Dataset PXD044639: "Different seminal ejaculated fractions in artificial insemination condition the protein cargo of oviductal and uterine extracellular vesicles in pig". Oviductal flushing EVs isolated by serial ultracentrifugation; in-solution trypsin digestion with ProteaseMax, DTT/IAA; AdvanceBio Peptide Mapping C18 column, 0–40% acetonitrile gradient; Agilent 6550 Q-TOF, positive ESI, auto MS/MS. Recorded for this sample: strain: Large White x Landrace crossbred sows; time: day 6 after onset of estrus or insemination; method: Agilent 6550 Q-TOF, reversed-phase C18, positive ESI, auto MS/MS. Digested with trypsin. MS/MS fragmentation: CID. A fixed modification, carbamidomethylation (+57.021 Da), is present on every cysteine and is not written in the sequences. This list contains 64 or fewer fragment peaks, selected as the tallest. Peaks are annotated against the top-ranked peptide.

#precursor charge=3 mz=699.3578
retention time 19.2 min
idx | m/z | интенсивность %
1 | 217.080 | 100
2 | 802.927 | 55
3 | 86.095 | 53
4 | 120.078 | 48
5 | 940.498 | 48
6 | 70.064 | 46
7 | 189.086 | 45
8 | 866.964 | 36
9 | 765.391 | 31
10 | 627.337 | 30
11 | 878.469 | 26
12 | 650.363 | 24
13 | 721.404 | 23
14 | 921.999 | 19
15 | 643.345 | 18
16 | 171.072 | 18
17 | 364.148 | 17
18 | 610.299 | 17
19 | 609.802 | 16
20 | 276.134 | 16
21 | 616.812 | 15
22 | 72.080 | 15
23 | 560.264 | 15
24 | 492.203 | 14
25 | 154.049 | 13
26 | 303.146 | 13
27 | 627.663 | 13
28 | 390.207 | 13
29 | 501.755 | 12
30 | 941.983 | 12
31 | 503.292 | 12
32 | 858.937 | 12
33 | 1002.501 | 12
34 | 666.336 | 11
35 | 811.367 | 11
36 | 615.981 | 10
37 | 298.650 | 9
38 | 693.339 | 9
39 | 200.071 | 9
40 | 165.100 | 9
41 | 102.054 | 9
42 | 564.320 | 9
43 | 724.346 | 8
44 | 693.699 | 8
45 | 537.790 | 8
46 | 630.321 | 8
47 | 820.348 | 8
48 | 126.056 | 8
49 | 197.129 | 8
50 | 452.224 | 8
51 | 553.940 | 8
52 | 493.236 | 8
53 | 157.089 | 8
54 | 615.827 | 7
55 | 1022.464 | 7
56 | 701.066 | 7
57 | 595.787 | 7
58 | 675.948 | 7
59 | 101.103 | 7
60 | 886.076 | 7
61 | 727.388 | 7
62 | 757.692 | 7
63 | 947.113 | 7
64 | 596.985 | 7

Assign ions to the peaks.
217.080 is b2; 802.927 is y14++; 86.095 is imm L/I; 120.078 is imm F; 940.498 is y16++; 70.064 is imm P; 189.086 is a2; 866.964 is y15++; 765.391 is y6; 878.469 is y7; 650.363 is y5; 721.404 is y13++; 643.345 is y12++; 364.148 is b3; 610.299 is b11++ isotope; 609.802 is b11++; 276.134 is internal-FQ; 72.080 is imm V; 560.264 is b10++; 492.203 is b4; 390.207 is y3; 503.292 is y4; 666.336 is b12++; 811.367 is b6; 102.054 is imm E; 537.790 is y9++; 197.129 is internal-PV; 1022.464 is b9

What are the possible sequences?
  SEFQYRPGGPVIDFLNTR | 99%

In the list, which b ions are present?
b2, b3, b4, b6, b9, b10, b11 and b12.

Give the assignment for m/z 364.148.
m/z 364.148, ion b3, the first 3 residues (SEF), charge 1+.